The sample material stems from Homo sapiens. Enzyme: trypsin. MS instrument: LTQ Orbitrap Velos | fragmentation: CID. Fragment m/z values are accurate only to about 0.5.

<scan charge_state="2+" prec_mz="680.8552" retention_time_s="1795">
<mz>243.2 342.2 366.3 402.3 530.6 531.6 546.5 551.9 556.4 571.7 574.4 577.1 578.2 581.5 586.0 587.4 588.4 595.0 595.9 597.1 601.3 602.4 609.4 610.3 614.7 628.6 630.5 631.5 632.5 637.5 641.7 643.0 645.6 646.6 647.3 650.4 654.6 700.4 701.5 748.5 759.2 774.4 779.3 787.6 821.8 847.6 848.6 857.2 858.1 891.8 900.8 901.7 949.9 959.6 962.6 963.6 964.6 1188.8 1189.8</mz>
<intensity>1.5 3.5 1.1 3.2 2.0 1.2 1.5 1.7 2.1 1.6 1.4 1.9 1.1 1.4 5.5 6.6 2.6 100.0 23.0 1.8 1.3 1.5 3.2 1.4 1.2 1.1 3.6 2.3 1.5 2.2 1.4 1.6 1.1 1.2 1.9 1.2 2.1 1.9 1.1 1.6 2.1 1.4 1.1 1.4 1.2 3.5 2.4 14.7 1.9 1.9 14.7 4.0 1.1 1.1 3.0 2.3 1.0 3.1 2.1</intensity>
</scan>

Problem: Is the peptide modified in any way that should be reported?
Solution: Modifications to report: none.

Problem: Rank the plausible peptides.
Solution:
1. TAPEDFLGKGPTK, 0.99

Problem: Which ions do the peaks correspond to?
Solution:
mz,ion
402.3,y4
587.4,y6
847.6,y8
962.6,y9
1188.8,y11
595.0,y11^2
630.5,y12^2
586.0,y11-H2O^2
588.4,y6+i
848.6,y8+i
963.6,y9+i
1189.8,y11+i

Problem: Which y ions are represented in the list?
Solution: y4, y6, y8, y9, y11 and y12.

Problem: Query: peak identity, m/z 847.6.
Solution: m/z 847.6, ion y8, the last 8 residues (FLGKGPTK), charge 1+.